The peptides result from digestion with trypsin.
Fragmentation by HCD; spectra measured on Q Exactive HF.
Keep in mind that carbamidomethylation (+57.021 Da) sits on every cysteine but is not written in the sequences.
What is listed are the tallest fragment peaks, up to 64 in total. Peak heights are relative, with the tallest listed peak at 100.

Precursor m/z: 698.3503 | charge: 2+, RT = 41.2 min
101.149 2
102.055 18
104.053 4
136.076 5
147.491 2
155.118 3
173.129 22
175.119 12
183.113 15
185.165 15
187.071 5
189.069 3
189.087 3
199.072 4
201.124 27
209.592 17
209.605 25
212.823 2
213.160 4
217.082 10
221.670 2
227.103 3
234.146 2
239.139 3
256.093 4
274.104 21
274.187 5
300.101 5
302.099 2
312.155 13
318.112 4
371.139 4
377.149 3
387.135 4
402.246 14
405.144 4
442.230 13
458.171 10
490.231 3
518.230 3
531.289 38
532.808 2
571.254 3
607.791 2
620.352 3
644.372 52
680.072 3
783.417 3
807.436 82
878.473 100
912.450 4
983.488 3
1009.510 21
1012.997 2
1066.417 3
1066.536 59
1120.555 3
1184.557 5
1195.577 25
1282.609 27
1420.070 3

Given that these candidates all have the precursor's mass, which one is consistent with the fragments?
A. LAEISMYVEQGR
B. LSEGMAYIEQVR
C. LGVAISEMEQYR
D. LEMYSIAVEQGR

Choice B, LSEGMAYIEQVR.

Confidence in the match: near certain
Peak labels:
175.119: y1 +R
274.187: y2 +V
402.246: y3 +Q
531.289: y4 +E
644.372: y5 +I
807.436: y6 +Y
878.473: y7 +A
1009.510: y8 +M
1066.536: y9 +G
1195.577: y10 +E
1282.609: y11 +S
201.124: b2 +LS
518.230: b5 +EGM
183.113: b2-H2O
312.155: b3-H2O
571.254: b6-H2O
173.129: a2
490.231: a5
187.071: internal-EG
189.069: internal-GM
189.087: internal-SE-CO
199.072: internal-SE-H2O
217.082: internal-SE
256.093: internal-SEG-H2O
274.104: internal-SEG
300.101: internal-EGM-H2O
318.112: internal-EGM
405.144: internal-SEGM
102.055: imm. E
104.053: imm. M
136.076: imm. Y